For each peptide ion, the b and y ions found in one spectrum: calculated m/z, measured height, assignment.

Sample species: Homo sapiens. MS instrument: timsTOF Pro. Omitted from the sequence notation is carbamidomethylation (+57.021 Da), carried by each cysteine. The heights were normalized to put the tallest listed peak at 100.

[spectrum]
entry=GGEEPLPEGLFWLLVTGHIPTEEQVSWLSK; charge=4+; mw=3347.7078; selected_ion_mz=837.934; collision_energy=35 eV
234.145 52 [y2],
373.135 100 [b4],
470.188 15 [b5],
533.308 23 [y4],
553.280 14 [y9^2],
583.272 25 [b6],
620.340 37 [y5],
652.330 58 [y11^2],
719.409 26 [y6],
777.402 46 [y13^2],
809.368 39 [b8],
847.467 40 [y7],
856.436 35 [y15^2],
905.970 36 [y16^2],
962.512 38 [y17^2],
976.510 15 [y8],
1019.054 36 [y18^2],
1112.094 27 [y19^2],
1126.542 28 [b11],
1187.110 25 [b22^2],
1251.631 25 [b23^2],
1303.653 39 [y11],
1312.621 15 [b12],
1315.661 20 [b24^2]

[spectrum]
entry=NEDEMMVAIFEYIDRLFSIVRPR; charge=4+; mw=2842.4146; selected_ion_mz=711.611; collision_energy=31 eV
488.162 63 [b4],
572.359 77 [y9^2],
619.203 60 [b5],
640.425 48 [y5],
906.002 100 [y14^2],
962.544 89 [y15^2],
1047.597 97 [y17^2]

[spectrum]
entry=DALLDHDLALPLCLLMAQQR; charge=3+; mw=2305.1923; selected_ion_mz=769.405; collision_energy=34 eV
413.239 33 [b4],
431.236 5 [y3],
482.740 48 [b9^2],
502.273 100 [y4],
510.260 51 [y8^2],
539.282 41 [b10^2],
587.809 24 [b11^2],
615.328 76 [y10^2],
633.314 88 [y5],
746.398 60 [y6],
780.908 68 [b14^2],
837.450 69 [b15^2],
859.482 35 [y7],
893.436 26 [b8],
964.473 31 [b9],
1019.513 52 [y8],
1077.557 41 [b10],
1132.597 14 [y9],
1174.610 25 [b11],
1229.649 30 [y10],
1287.694 32 [b12]